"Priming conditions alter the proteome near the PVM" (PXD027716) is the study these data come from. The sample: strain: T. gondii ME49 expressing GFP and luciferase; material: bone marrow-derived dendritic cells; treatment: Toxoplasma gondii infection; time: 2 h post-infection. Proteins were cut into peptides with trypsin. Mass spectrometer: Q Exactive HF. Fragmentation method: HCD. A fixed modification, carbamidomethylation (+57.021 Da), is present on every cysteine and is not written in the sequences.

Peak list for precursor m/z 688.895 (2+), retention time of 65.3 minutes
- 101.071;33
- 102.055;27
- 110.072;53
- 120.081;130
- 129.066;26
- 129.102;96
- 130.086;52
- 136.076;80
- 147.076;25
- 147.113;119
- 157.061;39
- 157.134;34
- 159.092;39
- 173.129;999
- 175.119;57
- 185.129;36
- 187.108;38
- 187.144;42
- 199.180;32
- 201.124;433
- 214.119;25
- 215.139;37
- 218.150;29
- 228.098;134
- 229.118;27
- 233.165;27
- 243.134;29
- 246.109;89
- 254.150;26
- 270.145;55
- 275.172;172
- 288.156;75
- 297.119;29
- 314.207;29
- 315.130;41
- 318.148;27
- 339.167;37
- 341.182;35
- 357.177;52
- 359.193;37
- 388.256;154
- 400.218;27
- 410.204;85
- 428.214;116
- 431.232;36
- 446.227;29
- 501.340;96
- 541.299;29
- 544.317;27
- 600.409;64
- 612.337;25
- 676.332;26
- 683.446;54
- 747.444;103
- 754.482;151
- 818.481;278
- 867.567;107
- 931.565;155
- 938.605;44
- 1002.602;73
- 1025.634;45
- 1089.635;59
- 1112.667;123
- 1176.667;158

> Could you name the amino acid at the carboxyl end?
Lysine [K].

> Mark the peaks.
147.113 y1 +K; 218.150 y2 +A; 275.172 y3 +G; 388.256 y4 +L; 501.340 y5 +L; 600.409 y6 +V; 747.444 y7 +M[Oxidation]; 818.481 y8 +A; 931.565 y9 +L; 1002.602 y10 +A; 1089.635 y11 +S; 1176.667 y12 +S; 201.124 b2 +SI; 288.156 b3 +S; 446.227 b5 +SA; 129.102 y1-H2O; 130.086 y1-NH3; 683.446 y7-CH4SO; 754.482 y8-CH4SO; 867.567 y9-CH4SO; 938.605 y10-CH4SO; 1025.634 y11-CH4SO; 1112.667 y12-CH4SO; 270.145 b3-H2O; 357.177 b4-H2O; 428.214 b5-H2O; 541.299 b6-H2O; 612.337 b7-H2O; 173.129 a2; 101.071 int. GA-CO; 129.066 int. GA; 157.134 int. AL-CO; 185.129 int. AL; 228.098 int. SSA-H2O; 246.109 int. SSA; 318.148 int. AM[Oxidation]V; 359.193 int. ISSA; 431.232 int. LAM[Oxidation]V

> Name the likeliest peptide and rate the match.
- SISSALAM[Oxidation]VLLGAK (fairly confident)

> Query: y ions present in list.
y1, y2, y3, y4, y5, y6, y7, y8, y9, y10, y11 and y12.

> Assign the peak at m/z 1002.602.
m/z: 1002.602 | Ion: y10 | Description: the last 10 residues (ALAMVLLGAK), charge 1+

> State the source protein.
Serine (Or cysteine) peptidase inhibitor, clade B, member 9f (Serpinb9f, Q80UK5), residues 34 to 47; the same sequence is also encoded elsewhere (other genes: 7).

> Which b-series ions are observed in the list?
b2, b3 and b5.